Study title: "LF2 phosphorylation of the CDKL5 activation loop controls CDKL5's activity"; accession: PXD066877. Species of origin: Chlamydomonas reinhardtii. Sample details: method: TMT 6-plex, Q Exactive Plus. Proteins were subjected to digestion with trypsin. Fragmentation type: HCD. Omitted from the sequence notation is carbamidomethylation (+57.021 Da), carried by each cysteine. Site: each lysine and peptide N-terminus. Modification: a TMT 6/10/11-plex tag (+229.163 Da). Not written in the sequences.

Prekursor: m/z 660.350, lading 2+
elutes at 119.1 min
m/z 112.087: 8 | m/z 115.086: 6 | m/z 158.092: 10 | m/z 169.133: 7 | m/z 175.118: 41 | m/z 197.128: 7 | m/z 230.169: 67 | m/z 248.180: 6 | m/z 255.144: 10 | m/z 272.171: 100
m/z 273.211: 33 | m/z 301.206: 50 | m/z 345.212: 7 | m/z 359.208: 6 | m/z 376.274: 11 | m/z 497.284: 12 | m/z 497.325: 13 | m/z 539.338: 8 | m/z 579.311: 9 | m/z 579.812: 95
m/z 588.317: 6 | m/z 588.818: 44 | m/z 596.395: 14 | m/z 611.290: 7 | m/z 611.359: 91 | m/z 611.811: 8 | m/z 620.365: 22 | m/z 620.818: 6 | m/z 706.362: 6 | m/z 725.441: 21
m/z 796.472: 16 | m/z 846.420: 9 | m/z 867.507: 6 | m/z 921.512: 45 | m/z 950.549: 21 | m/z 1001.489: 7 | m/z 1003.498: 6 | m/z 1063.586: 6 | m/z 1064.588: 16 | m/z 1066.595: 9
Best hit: APVVEAAT(ph)PR (high)
Backbone bonds with an ion: 8 of 9
Source protein: Abnormal spindle-like microcephaly-associated protein ASH domain-containing protein (CHLRE_07g354551v5, A0A2K3DLJ2)
Location: 2143-2152
Peak annotations: y1 +R = 175.118; y2 +P = 272.171; b1 +A = 301.206; b3 +PV = 497.325; b4 +V = 596.395; b5 +E = 725.441; b6 +A = 796.472; b7 +A = 867.507; y1-NH3 = 158.092; y2-NH3 = 255.144; y5-H3PO4 = 497.284; y9-H3PO4 = 921.512; b8-H3PO4 = 950.549; a1 = 273.211; parent-H3PO4++ = 611.359; PV-CO internal = 169.133; PV internal = 197.128; immonium R-NH3 = 112.087; tag ion = 230.169